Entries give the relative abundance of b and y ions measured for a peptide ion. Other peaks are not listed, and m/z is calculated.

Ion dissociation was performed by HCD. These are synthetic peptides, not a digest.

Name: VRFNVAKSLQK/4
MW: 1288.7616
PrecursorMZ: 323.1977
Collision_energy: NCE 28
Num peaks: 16
128.592 2 b2^2
147.113 36 y1
256.177 56 b2
259.148 6 b4^2
275.171 23 y2
302.195 21 y5^2
337.713 48 y6^2
387.248 10 y7^2
388.255 15 y3
397.572 9 y10^3
403.245 27 b3
475.287 100 y4
517.288 100 b4
603.382 38 y5
674.420 26 y6
687.394 9 b6

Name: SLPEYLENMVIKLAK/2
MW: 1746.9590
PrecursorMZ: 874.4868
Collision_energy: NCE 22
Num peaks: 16
147.113 3 y1
201.123 2 b2
218.150 3 y2
331.234 3 y3
459.329 3 y4
590.282 2 b5
661.381 2 y11^2
703.366 2 b6
765.915 4 b13^2
774.429 100 y13^2
801.434 2 b14^2
832.409 1 b7
916.565 3 y8
1045.607 4 y9
1158.692 4 y10
1530.824 2 b13

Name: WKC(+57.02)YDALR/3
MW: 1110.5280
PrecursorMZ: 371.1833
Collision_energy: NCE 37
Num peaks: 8
158.094 23 b2^2
175.119 100 y1
288.203 32 y2
315.182 4 b2
359.240 92 y3
474.267 40 y4
637.330 26 y5
797.361 32 y6